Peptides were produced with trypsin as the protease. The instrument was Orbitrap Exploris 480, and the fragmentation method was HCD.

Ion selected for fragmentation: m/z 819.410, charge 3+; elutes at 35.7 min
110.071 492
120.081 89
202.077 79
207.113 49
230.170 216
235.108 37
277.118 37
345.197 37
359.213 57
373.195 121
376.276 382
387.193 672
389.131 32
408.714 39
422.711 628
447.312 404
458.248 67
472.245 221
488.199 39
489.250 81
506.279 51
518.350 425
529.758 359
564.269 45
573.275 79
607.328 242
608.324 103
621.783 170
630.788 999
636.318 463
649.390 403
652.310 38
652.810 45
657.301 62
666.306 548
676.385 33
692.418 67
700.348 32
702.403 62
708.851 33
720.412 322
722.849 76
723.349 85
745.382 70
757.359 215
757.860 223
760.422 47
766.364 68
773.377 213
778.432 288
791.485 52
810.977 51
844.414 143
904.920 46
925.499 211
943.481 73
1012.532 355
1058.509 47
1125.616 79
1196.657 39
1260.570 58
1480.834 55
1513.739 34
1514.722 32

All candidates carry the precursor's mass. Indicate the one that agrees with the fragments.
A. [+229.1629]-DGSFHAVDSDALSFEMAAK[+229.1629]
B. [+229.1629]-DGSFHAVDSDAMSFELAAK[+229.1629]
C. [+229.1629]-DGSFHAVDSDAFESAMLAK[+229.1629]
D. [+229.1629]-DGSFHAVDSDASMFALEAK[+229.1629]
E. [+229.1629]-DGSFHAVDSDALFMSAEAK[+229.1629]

A, [+229.1629]-DGSFHAVDSDALSFEMAAK[+229.1629]. Match counts for b and y ions: 27 for A, 21 for B, 20 for C, 20 for D and 22 for E.

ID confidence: 0.99
Assignments:
m/z 110.071: Imm-H
m/z 120.081: Imm-F
m/z 207.113: internal SF-CO
m/z 230.170: intact tag
m/z 235.108: internal SF
m/z 277.118: internal FE
m/z 345.197: b_1
m/z 376.276: y_1
m/z 387.193: b_5 2+
m/z 389.131: internal DSDA
m/z 422.711: b_6 2+
m/z 447.312: y_2
m/z 472.245: b_7 2+
m/z 489.250: b_3
m/z 518.350: y_3
m/z 529.758: b_8 2+
m/z 564.269: b_9-H2O 2+
m/z 573.275: b_9 2+
m/z 608.324: a_4
m/z 621.783: b_10-H2O 2+
m/z 630.788: b_10 2+
m/z 636.318: b_4
m/z 649.390: y_4
m/z 657.301: b_11-H2O 2+
m/z 666.306: b_11 2+
m/z 722.849: b_12 2+
m/z 723.349: b_12 2+ isotope
m/z 745.382: a_5
m/z 757.359: b_13-H2O 2+
m/z 757.860: b_13-H2O 2+ isotope
m/z 760.422: y_5-H2O
m/z 766.364: b_13 2+
m/z 773.377: b_5
m/z 778.432: y_5
m/z 844.414: b_6
m/z 925.499: y_6
m/z 943.481: b_7
m/z 1012.532: y_7
m/z 1058.509: b_8
m/z 1125.616: y_8
m/z 1196.657: y_9
m/z 1260.570: b_10
m/z 1513.739: y_12